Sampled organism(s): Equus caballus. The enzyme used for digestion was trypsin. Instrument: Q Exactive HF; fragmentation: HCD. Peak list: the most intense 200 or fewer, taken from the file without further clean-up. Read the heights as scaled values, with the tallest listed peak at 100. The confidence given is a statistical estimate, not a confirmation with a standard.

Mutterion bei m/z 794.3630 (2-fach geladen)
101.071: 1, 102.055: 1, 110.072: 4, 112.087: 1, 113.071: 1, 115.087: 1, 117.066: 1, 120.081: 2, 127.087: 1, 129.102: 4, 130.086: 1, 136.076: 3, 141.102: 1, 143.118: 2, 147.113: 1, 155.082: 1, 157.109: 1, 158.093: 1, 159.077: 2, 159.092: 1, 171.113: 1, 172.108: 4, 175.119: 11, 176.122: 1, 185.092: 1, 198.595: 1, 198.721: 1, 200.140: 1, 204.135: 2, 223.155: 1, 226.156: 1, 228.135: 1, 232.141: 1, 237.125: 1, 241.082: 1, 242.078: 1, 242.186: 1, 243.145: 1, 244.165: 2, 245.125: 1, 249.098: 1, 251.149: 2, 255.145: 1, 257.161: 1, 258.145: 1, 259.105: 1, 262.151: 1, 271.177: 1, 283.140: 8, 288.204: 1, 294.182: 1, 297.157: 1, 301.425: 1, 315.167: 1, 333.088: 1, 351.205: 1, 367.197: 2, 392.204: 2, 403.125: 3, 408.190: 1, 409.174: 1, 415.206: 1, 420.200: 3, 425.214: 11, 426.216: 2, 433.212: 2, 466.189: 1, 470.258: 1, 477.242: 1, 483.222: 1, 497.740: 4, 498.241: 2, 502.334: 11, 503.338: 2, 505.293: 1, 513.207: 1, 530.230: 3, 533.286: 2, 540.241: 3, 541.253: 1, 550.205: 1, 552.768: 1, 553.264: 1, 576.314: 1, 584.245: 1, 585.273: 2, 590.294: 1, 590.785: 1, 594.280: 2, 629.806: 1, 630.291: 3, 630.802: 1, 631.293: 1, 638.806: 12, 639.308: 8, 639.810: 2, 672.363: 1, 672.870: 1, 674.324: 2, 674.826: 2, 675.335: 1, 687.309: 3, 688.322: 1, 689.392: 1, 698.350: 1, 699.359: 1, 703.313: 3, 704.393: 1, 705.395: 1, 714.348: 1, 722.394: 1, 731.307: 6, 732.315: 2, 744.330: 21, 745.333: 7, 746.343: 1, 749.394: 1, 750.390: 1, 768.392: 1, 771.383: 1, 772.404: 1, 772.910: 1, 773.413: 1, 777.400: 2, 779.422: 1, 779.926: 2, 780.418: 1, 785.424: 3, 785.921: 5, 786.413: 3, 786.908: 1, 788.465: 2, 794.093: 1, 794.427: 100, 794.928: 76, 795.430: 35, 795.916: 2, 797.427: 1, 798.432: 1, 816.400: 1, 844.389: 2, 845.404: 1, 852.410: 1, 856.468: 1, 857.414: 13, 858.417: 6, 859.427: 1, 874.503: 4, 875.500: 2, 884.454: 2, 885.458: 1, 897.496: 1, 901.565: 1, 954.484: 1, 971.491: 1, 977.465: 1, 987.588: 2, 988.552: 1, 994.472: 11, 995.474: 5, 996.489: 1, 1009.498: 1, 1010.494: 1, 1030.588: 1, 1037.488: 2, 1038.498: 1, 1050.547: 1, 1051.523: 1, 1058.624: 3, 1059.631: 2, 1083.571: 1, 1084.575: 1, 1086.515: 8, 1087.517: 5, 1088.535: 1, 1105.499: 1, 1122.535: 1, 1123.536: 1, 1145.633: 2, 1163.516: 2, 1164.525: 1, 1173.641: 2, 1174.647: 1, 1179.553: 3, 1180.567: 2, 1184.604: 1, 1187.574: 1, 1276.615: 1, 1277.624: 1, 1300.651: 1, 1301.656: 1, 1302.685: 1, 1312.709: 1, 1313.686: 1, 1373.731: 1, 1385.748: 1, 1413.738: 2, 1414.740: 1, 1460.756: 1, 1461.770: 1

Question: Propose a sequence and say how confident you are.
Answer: (-17.03)-QEAPGQHLGFDYSR
Chance of being right: 0.99

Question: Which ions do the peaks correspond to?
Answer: 101.071 (immonium Q), 102.055 (immonium E), 110.072 (immonium H), 112.087 (immonium R-NH3), 120.081 (immonium F), 127.087 (int(PG-CO)), 136.076 (immonium Y), 143.118 (int(LG-CO)), 155.082 (int(PG)), 157.109 (y1-H2O), 158.093 (y1-NH3), 171.113 (int(LG)), 175.119 (y1), 176.122 (y1 M+1), 223.155 (int(HL-CO)), 241.082 (b2), 245.125 (y2-NH3), 251.149 (int(HL)), 262.151 (y2), 283.140 (int(PGQ)), 408.190 (y3-NH3), 409.174 (b4), 420.200 (int(PGQH)), 425.214 (y3), 426.216 (y3 M+1), 466.189 (b5), 497.740 (y8 2+), 498.241 (y8 2+ M+1), 533.286 (int(PGQHL)), 540.241 (y4), 552.768 (y9-H2O 2+), 629.806 (y11-H2O 2+), 630.291 (y11-NH3 2+), 638.806 (y11 2+), 639.308 (y11 2+ M+1), 639.810 (y11 2+ M+2), 674.324 (y12 2+), 674.826 (y12 2+ M+1), 687.309 (y5), 703.313 (a7), 731.307 (b7), 732.315 (b7 M+1), 744.330 (y6), 745.333 (y6 M+1), 816.400 (a8), 844.389 (b8), 857.414 (y7), 858.417 (y7 M+1), 859.427 (y7 M+2), 994.472 (y8), 995.474 (y8 M+1), 1105.499 (y9-NH3), 1122.535 (y9), 1123.536 (y9 M+1), 1163.516 (b11), 1164.525 (b11 M+1), 1179.553 (y10), 1180.567 (y10 M+1), 1276.615 (y11), 1277.624 (y11 M+1)
Probable co-eluting peptide: KSDIDEIVLVGGSTR, 2+, precursor 794.93. Ions: 477.242 (y5), 689.392 (y7), 788.465 (y8), 1030.588 (y10), 1313.686 (b13), 1373.731 (y13), 1414.740 (b14), 1460.756 (y14)